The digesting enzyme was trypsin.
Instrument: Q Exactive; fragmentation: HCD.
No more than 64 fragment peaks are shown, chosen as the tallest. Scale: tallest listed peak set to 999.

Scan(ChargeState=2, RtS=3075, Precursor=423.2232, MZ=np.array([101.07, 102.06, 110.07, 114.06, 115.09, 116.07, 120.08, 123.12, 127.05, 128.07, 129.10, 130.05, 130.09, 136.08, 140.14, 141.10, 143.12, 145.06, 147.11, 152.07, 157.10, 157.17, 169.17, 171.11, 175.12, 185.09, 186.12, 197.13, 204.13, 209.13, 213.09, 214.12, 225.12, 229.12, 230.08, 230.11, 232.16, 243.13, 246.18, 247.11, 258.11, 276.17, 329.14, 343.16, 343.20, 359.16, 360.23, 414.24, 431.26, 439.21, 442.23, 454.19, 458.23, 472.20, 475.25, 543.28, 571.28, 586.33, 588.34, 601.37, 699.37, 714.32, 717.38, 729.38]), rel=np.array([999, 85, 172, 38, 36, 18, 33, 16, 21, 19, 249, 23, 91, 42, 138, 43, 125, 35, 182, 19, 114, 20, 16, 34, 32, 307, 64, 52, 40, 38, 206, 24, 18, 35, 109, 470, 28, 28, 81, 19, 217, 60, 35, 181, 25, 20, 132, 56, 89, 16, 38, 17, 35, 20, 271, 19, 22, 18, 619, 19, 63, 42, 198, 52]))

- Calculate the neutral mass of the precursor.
  Neutral mass: 844.432 Da; formula: (m/z − 1.00728) × 2.

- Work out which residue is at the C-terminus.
  K = lysine.

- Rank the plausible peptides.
  [+57.0215]-AEIDNVK (0.85)

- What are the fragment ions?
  {"y1": 147.11, "y2": 246.18, "y3": 360.23, "y4": 475.25, "y5": 588.34, "y6": 717.38, "b2": 258.11, "y1-H2O": 129.10, "y1-NH3": 130.09, "y4-NH3": 458.23, "y6-H2O": 699.37, "a1": 101.07, "a2": 230.11, "a3": 343.20, "internal NV-CO": 186.12, "internal NV": 214.12, "internal EI-H2O": 225.12, "internal ID": 229.12, "internal DN": 230.08, "internal EI": 243.13, "internal DNV": 329.14, "internal IDN": 343.16, "internal IDNV": 442.23, "internal EIDN": 472.20, "Imm-E": 102.06}

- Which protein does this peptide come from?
  Keratin, type II cytoskeletal 5 (KRT5, P13647), residues 398 to 404.

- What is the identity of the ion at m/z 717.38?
  At m/z 717.38: y6, corresponding to the last 6 residues (EIDNVK), charge 1+.